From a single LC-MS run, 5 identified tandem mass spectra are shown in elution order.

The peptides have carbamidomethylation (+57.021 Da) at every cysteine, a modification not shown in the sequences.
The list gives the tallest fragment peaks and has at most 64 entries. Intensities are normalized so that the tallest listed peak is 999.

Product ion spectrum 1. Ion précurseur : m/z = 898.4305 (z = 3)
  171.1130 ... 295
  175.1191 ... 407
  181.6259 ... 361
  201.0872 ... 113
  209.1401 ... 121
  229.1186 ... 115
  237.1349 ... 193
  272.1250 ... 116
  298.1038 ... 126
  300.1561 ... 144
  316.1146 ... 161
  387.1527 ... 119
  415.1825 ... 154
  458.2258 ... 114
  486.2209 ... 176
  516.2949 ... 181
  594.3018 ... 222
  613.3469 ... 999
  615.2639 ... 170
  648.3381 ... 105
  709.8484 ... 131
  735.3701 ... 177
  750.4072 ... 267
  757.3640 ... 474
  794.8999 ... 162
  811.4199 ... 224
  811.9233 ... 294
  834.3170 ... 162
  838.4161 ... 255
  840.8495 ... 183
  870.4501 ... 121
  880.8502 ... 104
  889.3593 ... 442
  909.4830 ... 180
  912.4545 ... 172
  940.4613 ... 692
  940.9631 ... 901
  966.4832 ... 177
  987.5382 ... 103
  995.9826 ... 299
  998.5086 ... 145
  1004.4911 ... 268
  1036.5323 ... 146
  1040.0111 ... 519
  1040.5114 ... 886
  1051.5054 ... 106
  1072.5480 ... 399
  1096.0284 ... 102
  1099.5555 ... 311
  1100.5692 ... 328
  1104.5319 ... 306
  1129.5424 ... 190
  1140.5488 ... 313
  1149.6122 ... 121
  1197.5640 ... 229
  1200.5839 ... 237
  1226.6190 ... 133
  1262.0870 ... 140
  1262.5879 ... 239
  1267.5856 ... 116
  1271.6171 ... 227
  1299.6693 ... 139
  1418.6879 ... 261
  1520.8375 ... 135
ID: AVEDAEAQGFSGLFAAYTDHPPPFR, 99%
Mods: none; Calculated monoisotopic mass: 2692.2558 Da; Protein match: Vacuolar protein sorting-associated protein 18 homolog (Vps18, G3ICK2); Species: Cricetulus griseus
What each peak is:
  171.1130 ... 295 b2
  175.1191 ... 407 y1
  181.6259 ... 361 unknown
  201.0872 ... 113 internal AE
  209.1401 ... 121 unknown
  229.1186 ... 115 internal VE
  237.1349 ... 193 unknown
  272.1250 ... 116 internal AEA
  298.1038 ... 126 internal EDA-H2O
  300.1561 ... 144 b3
  316.1146 ... 161 internal EDA
  387.1527 ... 119 internal DAEA
  415.1825 ... 154 b4
  458.2258 ... 114 a5
  486.2209 ... 176 b5
  516.2949 ... 181 y4
  594.3018 ... 222 unknown
  613.3469 ... 999 y5
  615.2639 ... 170 b6
  648.3381 ... 105 unknown
  709.8484 ... 131 y12²⁺
  735.3701 ... 177 unknown
  750.4072 ... 267 y6
  757.3640 ... 474 unknown
  794.8999 ... 162 y14²⁺
  811.4199 ... 224 unknown
  811.9233 ... 294 unknown
  834.3170 ... 162 unknown
  838.4161 ... 255 y15²⁺
  840.8495 ... 183 unknown
  870.4501 ... 121 unknown
  880.8502 ... 104 unknown
  889.3593 ... 442 unknown
  909.4830 ... 180 unknown
  912.4545 ... 172 unknown
  940.4613 ... 692 y17²⁺
  940.9631 ... 901 y17²⁺ isotope
  966.4832 ... 177 y8
  987.5382 ... 103 unknown
  995.9826 ... 299 y18-NH3²⁺
  998.5086 ... 145 unknown
  1004.4911 ... 268 y18²⁺
  1036.5323 ... 146 unknown
  1040.0111 ... 519 y19²⁺
  1040.5114 ... 886 y19²⁺ isotope
  1051.5054 ... 106 unknown
  1072.5480 ... 399 unknown
  1096.0284 ... 102 y20-NH3²⁺
  1099.5555 ... 311 unknown
  1100.5692 ... 328 unknown
  1104.5319 ... 306 y20²⁺
  1129.5424 ... 190 y9
  1140.5488 ... 313 unknown
  1149.6122 ... 121 unknown
  1197.5640 ... 229 y22²⁺
  1200.5839 ... 237 y10
  1226.6190 ... 133 unknown
  1262.0870 ... 140 y23²⁺
  1262.5879 ... 239 y23²⁺ isotope
  1267.5856 ... 116 unknown
  1271.6171 ... 227 y11
  1299.6693 ... 139 unknown
  1418.6879 ... 261 y12
  1520.8375 ... 135 unknown
Looks chimeric with: HVPVVYVDYPGPASLTQIYGTFNR/3 at m/z 898.47, with 237.1349 is b2 | 594.3018 is y5 | 757.3640 is y6 | 870.4501 is y7 | 909.4830 is b8 | 998.5086 is y8 | 1072.5480 is b9 | 1099.5555 is y9 | 1226.6190 is b11 | 1299.6693 is y11

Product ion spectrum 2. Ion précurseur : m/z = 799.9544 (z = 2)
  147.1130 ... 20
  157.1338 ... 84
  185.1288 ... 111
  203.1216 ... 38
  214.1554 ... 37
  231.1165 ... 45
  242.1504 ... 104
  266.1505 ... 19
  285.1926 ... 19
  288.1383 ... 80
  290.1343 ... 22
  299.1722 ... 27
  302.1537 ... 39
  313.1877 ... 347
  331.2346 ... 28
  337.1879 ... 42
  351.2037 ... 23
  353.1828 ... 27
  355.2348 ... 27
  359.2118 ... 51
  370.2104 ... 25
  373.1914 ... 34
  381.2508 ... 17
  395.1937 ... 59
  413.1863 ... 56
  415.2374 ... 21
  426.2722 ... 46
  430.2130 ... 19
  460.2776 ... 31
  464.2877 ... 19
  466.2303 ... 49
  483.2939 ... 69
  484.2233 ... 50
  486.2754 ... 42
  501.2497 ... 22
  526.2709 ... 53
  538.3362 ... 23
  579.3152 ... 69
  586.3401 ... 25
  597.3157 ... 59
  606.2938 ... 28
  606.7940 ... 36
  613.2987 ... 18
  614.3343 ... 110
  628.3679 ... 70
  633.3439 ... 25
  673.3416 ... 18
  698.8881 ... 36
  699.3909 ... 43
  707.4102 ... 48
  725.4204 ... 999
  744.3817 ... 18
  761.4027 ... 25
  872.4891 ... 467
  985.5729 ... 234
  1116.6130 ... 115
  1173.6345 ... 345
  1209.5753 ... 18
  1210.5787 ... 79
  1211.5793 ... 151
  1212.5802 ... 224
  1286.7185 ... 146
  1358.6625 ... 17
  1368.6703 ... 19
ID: ALQLGMLFPPAEALK, 99%
Mods: none; Calculated monoisotopic mass: 1597.8902 Da
What each peak is:
  147.1130 ... 20 y1
  157.1338 ... 84 a2
  185.1288 ... 111 b2
  203.1216 ... 38 unknown
  214.1554 ... 37 internal LQ-CO
  231.1165 ... 45 unknown
  242.1504 ... 104 internal LQ
  266.1505 ... 19 internal PPA
  285.1926 ... 19 a3
  288.1383 ... 80 unknown
  290.1343 ... 22 unknown
  299.1722 ... 27 internal QLG
  302.1537 ... 39 internal LGM
  313.1877 ... 347 b3
  331.2346 ... 28 y3
  337.1879 ... 42 unknown
  351.2037 ... 23 unknown
  353.1828 ... 27 unknown
  355.2348 ... 27 internal LQL
  359.2118 ... 51 unknown
  370.2104 ... 25 unknown
  373.1914 ... 34 unknown
  381.2508 ... 17 unknown
  395.1937 ... 59 internal PPAE
  413.1863 ... 56 unknown
  415.2374 ... 21 internal LGML
  426.2722 ... 46 b4
  430.2130 ... 19 internal QLGM
  460.2776 ... 31 y4
  464.2877 ... 19 unknown
  466.2303 ... 49 internal PPAEA
  483.2939 ... 69 b5
  484.2233 ... 50 unknown
  486.2754 ... 42 unknown
  501.2497 ... 22 unknown
  526.2709 ... 53 unknown
  538.3362 ... 23 unknown
  579.3152 ... 69 internal PPAEAL
  586.3401 ... 25 a6
  597.3157 ... 59 unknown
  606.2938 ... 28 unknown
  606.7940 ... 36 unknown
  613.2987 ... 18 unknown
  614.3343 ... 110 b6
  628.3679 ... 70 y6
  633.3439 ... 25 unknown
  673.3416 ... 18 unknown
  698.8881 ... 36 y13-H2O²⁺
  699.3909 ... 43 y13-H2O²⁺ isotope
  707.4102 ... 48 y7-H2O
  725.4204 ... 999 y7
  744.3817 ... 18 unknown
  761.4027 ... 25 unknown
  872.4891 ... 467 y8
  985.5729 ... 234 y9
  1116.6130 ... 115 y10
  1173.6345 ... 345 y11
  1209.5753 ... 18 unknown
  1210.5787 ... 79 unknown
  1211.5793 ... 151 unknown
  1212.5802 ... 224 unknown
  1286.7185 ... 146 y12
  1358.6625 ... 17 unknown
  1368.6703 ... 19 unknown

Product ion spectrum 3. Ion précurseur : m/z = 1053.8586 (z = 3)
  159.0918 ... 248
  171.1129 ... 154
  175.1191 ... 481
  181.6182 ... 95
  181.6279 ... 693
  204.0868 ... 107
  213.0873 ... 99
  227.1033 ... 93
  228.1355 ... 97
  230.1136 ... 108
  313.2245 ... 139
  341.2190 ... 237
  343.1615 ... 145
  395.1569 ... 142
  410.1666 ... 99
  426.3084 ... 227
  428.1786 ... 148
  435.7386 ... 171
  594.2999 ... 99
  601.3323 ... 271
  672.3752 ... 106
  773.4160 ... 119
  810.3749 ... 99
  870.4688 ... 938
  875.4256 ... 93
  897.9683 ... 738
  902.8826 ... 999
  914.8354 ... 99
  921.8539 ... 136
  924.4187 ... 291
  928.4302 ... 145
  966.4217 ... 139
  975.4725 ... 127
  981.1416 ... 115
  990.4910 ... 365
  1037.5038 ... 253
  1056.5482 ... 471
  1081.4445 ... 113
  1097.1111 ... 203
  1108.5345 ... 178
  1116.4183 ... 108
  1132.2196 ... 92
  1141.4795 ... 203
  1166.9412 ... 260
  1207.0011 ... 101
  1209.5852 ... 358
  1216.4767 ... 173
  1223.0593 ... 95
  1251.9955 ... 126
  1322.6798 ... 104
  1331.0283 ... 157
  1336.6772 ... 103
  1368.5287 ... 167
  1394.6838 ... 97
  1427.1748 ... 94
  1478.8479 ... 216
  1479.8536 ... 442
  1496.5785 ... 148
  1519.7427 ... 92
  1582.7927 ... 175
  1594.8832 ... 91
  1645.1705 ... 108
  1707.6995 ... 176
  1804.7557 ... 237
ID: LDNFPTNLHPMSQLSAAITALNSESNFAR, 90%
Mods: none; Calculated monoisotopic mass: 3158.5455 Da
What each peak is:
  159.0918 ... 248 unknown
  171.1129 ... 154 unknown
  175.1191 ... 481 y1
  181.6182 ... 95 unknown
  181.6279 ... 693 unknown
  204.0868 ... 107 unknown
  213.0873 ... 99 unknown
  227.1033 ... 93 unknown
  228.1355 ... 97 unknown
  230.1136 ... 108 unknown
  313.2245 ... 139 unknown
  341.2190 ... 237 unknown
  343.1615 ... 145 b3
  395.1569 ... 142 unknown
  410.1666 ... 99 unknown
  426.3084 ... 227 unknown
  428.1786 ... 148 unknown
  435.7386 ... 171 unknown
  594.2999 ... 99 y5
  601.3323 ... 271 unknown
  672.3752 ... 106 unknown
  773.4160 ... 119 unknown
  810.3749 ... 99 y7
  870.4688 ... 938 unknown
  875.4256 ... 93 b16-NH3²⁺
  897.9683 ... 738 unknown
  902.8826 ... 999 unknown
  914.8354 ... 99 unknown
  921.8539 ... 136 unknown
  924.4187 ... 291 y8
  928.4302 ... 145 unknown
  966.4217 ... 139 unknown
  975.4725 ... 127 unknown
  981.1416 ... 115 unknown
  990.4910 ... 365 unknown
  1037.5038 ... 253 y9
  1056.5482 ... 471 unknown
  1081.4445 ... 113 unknown
  1097.1111 ... 203 unknown
  1108.5345 ... 178 y10
  1116.4183 ... 108 unknown
  1132.2196 ... 92 unknown
  1141.4795 ... 203 unknown
  1166.9412 ... 260 unknown
  1207.0011 ... 101 unknown
  1209.5852 ... 358 y11
  1216.4767 ... 173 unknown
  1223.0593 ... 95 unknown
  1251.9955 ... 126 unknown
  1322.6798 ... 104 y12
  1331.0283 ... 157 unknown
  1336.6772 ... 103 unknown
  1368.5287 ... 167 unknown
  1394.6838 ... 97 unknown
  1427.1748 ... 94 unknown
  1478.8479 ... 216 unknown
  1479.8536 ... 442 unknown
  1496.5785 ... 148 unknown
  1519.7427 ... 92 unknown
  1582.7927 ... 175 unknown
  1594.8832 ... 91 unknown
  1645.1705 ... 108 unknown
  1707.6995 ... 176 unknown
  1804.7557 ... 237 unknown

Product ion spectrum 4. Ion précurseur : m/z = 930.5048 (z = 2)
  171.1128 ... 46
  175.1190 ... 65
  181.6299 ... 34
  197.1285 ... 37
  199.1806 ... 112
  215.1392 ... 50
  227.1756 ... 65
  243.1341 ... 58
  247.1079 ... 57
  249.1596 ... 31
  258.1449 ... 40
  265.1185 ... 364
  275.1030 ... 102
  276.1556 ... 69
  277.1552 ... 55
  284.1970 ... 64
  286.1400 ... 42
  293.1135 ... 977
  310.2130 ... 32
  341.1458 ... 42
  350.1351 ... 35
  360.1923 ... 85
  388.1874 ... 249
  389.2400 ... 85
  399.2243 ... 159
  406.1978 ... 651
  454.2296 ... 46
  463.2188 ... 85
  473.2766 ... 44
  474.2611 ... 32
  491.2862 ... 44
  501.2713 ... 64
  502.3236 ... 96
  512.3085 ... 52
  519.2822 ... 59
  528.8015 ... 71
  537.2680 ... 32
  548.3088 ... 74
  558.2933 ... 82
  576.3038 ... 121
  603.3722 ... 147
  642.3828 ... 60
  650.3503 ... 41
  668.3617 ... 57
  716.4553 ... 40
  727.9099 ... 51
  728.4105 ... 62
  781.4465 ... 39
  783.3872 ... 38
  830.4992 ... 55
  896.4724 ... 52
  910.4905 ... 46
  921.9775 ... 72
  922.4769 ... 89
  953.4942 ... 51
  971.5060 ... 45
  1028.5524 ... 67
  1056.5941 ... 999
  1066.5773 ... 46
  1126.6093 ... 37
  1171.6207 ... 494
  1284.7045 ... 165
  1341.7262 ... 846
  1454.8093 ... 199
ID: EYLIGLDPENLTLLEK, 99%
Mods: none; Calculated monoisotopic mass: 1858.9928 Da
What each peak is:
  171.1128 ... 46 internal IG
  175.1190 ... 65 unknown
  181.6299 ... 34 unknown
  197.1285 ... 37 internal LT-H2O
  199.1806 ... 112 internal LI-CO
  215.1392 ... 50 internal LT
  227.1756 ... 65 internal LI
  243.1341 ... 58 internal LE
  247.1079 ... 57 unknown
  249.1596 ... 31 internal YL-CO
  258.1449 ... 40 y2-H2O
  265.1185 ... 364 a2
  275.1030 ... 102 b2-H2O
  276.1556 ... 69 y2
  277.1552 ... 55 internal YL
  284.1970 ... 64 internal LIG
  286.1400 ... 42 internal GLD
  293.1135 ... 977 b2
  310.2130 ... 32 unknown
  341.1458 ... 42 internal PEN
  350.1351 ... 35 unknown
  360.1923 ... 85 unknown
  388.1874 ... 249 b3-H2O
  389.2400 ... 85 y3
  399.2243 ... 159 internal IGLD
  406.1978 ... 651 b3
  454.2296 ... 46 internal PENL
  463.2188 ... 85 unknown
  473.2766 ... 44 unknown
  474.2611 ... 32 unknown
  491.2862 ... 44 a4
  501.2713 ... 64 b4-H2O
  502.3236 ... 96 y4
  512.3085 ... 52 unknown
  519.2822 ... 59 b4
  528.8015 ... 71 y9²⁺
  537.2680 ... 32 unknown
  548.3088 ... 74 a5
  558.2933 ... 82 b5-H2O
  576.3038 ... 121 b5
  603.3722 ... 147 y5
  642.3828 ... 60 unknown
  650.3503 ... 41 unknown
  668.3617 ... 57 internal PENLTL
  716.4553 ... 40 y6
  727.9099 ... 51 y13²⁺
  728.4105 ... 62 y13²⁺ isotope
  781.4465 ... 39 unknown
  783.3872 ... 38 unknown
  830.4992 ... 55 y7
  896.4724 ... 52 unknown
  910.4905 ... 46 unknown
  921.9775 ... 72 unknown
  922.4769 ... 89 unknown
  953.4942 ... 51 unknown
  971.5060 ... 45 unknown
  1028.5524 ... 67 unknown
  1056.5941 ... 999 y9
  1066.5773 ... 46 unknown
  1126.6093 ... 37 unknown
  1171.6207 ... 494 y10
  1284.7045 ... 165 y11
  1341.7262 ... 846 y12
  1454.8093 ... 199 y13

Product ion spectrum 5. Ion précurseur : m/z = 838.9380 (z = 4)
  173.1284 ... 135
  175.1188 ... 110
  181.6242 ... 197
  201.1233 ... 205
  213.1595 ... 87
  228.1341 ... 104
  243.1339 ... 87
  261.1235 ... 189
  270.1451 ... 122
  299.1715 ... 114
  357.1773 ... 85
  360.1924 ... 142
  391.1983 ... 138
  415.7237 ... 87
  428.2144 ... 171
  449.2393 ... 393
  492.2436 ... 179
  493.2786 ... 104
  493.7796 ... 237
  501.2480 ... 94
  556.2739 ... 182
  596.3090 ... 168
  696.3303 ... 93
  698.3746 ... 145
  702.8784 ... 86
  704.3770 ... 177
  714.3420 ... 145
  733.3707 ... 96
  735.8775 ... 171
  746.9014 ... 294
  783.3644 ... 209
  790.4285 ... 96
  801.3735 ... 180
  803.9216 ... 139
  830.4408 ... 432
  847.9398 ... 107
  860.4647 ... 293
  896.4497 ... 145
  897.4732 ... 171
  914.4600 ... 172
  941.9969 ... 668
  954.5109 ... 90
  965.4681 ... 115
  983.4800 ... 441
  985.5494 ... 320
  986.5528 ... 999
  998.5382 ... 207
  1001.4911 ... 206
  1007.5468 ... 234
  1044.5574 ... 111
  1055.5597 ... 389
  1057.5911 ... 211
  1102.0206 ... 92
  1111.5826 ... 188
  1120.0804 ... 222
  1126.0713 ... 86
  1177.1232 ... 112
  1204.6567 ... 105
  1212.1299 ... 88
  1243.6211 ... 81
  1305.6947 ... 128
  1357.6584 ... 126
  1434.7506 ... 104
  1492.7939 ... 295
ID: LGQEQGTSLSLENLYLNPHEGLLLHFPYVA, 99%
Mods: none; Calculated monoisotopic mass: 3351.7139 Da
What each peak is:
  173.1284 ... 135 internal SL-CO
  175.1188 ... 110 unknown
  181.6242 ... 197 unknown
  201.1233 ... 205 internal SL
  213.1595 ... 87 unknown
  228.1341 ... 104 internal NL
  243.1339 ... 87 internal LE
  261.1235 ... 189 internal PY
  270.1451 ... 122 unknown
  299.1715 ... 114 b3
  357.1773 ... 85 internal LEN
  360.1924 ... 142 internal PYV
  391.1983 ... 138 internal NLY
  415.7237 ... 87 unknown
  428.2144 ... 171 b4
  449.2393 ... 393 y4
  492.2436 ... 179 unknown
  493.2786 ... 104 unknown
  493.7796 ... 237 unknown
  501.2480 ... 94 unknown
  556.2739 ... 182 b5
  596.3090 ... 168 y5
  696.3303 ... 93 b7-H2O
  698.3746 ... 145 y12²⁺
  702.8784 ... 86 unknown
  704.3770 ... 177 unknown
  714.3420 ... 145 b7
  733.3707 ... 96 y6
  735.8775 ... 171 unknown
  746.9014 ... 294 y13²⁺
  783.3644 ... 209 b8-H2O
  790.4285 ... 96 unknown
  801.3735 ... 180 b8
  803.9216 ... 139 y14²⁺
  830.4408 ... 432 unknown
  847.9398 ... 107 unknown
  860.4647 ... 293 y15²⁺
  896.4497 ... 145 b9-H2O
  897.4732 ... 171 unknown
  914.4600 ... 172 b9
  941.9969 ... 668 y16²⁺
  954.5109 ... 90 unknown
  965.4681 ... 115 unknown
  983.4800 ... 441 b10-H2O
  985.5494 ... 320 unknown
  986.5528 ... 999 unknown
  998.5382 ... 207 y17²⁺
  1001.4911 ... 206 b10
  1007.5468 ... 234 unknown
  1044.5574 ... 111 unknown
  1055.5597 ... 389 y18²⁺
  1057.5911 ... 211 unknown
  1102.0206 ... 92 unknown
  1111.5826 ... 188 unknown
  1120.0804 ... 222 y19²⁺
  1126.0713 ... 86 unknown
  1177.1232 ... 112 unknown
  1204.6567 ... 105 unknown
  1212.1299 ... 88 unknown
  1243.6211 ... 81 b12
  1305.6947 ... 128 unknown
  1357.6584 ... 126 b13
  1434.7506 ... 104 unknown
  1492.7939 ... 295 y13
Looks chimeric with: VETGVLKPGMVVTFAPVNVTTEVK/3 at m/z 839.14, with 790.4285 is y7 | 986.5528 is y9 | 1057.5911 is y10 | 1204.6567 is y11

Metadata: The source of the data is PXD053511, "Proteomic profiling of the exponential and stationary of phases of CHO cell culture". Taxonomy: Cricetulus griseus. Cells treated briefly with cycloheximide, pelleted, RIPA lysis with sonication, semi-automated SP3 tryptic digestion; nano-LC C18 (50 cm PepMap) 140 min gradient, Orbitrap Eclipse positive-mode DDA with HCD, Orbitrap MS2. The sample: strain: CHO-K1GS (non-antibody producing); material: cell pellet; medium: CD FortiCHO with 4 mM L-glutamine; treatment: cycloheximide before harvest; dose: 100 µg/ml for 5 min; time: 96 h (exponential phase). Protein cleavage by trypsin. Precursors were fragmented using HCD; instrument: Orbitrap Eclipse.